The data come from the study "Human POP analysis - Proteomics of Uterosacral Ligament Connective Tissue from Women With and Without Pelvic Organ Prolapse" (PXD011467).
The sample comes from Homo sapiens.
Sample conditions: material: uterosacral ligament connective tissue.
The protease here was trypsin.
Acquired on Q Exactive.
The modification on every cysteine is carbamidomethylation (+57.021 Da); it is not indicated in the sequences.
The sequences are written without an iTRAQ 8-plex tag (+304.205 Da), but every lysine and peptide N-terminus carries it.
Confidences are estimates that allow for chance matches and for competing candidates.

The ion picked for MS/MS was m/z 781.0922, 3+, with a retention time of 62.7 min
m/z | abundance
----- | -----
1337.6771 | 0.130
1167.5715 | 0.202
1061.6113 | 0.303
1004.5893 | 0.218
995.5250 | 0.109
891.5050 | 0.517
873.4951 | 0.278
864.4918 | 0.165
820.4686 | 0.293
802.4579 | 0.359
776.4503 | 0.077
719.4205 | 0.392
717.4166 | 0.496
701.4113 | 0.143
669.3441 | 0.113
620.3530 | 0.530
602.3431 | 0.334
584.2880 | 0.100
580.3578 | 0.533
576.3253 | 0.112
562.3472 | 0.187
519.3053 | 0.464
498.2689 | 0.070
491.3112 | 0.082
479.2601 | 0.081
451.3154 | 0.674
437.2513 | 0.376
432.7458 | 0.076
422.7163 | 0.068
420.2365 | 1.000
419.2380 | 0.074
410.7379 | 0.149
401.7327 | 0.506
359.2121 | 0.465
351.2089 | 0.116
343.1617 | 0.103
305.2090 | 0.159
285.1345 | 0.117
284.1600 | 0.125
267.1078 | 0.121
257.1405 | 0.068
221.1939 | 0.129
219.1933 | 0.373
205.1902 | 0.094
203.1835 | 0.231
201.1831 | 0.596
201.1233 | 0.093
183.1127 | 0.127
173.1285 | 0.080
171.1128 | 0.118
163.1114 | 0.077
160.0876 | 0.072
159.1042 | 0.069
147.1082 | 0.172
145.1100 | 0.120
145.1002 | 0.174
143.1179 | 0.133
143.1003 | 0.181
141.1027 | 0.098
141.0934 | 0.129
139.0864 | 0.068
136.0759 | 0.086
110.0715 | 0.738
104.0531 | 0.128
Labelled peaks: 451.3154 is y1+, 580.3578 is y2+, 717.4166 is y3+, 359.2121 is y3++, 864.4918 is y4+, 432.7458 is y4++, 995.5250 is y5+, 498.2689 is y5++, 1167.5715 is y7+, 584.2880 is y7++, 1337.6771 is y9+, 669.3441 is y9++, 420.2365 is b1+, 519.3053 is b2+, 620.3530 is b3+, 719.4205 is b4+, 820.4686 is b5+, 891.5050 is b6+, 1004.5893 is b7+, 1061.6113 is b8+, 562.3472 is y2-H2O+, 602.3431 is b3-H2O+, 701.4113 is b4-H2O+, 802.4579 is b5-H2O+, 873.4951 is b6-H2O+, 491.3112 is a2+, 143.1179 is internal-IG-CO, 171.1128 is internal-IG, 173.1285 is internal-VT-CO, 183.1127 is internal-VT-H2O, 201.1233 is internal-VT, 257.1405 is internal-FH-CO, 267.1078 is internal-HE, 285.1345 is internal-FH, 343.1617 is internal-GIGD, 104.0531 is Imm-M, 110.0715 is Imm-H, 305.2090 is intact tag
First choice: DVTVTAIGIGDMFHEK
How sure: 99%
PTMs: only the fixed ones; Formula: C90[13C]14H169N25[15N]2O31S; Intensity explained: 70%; Protein: Collagen alpha-2(VI) chain (COL6A2, P12110); Position in protein: 751-766; Protein's organism: Homo sapiens; Precursor neutral mass: 2340.255 Da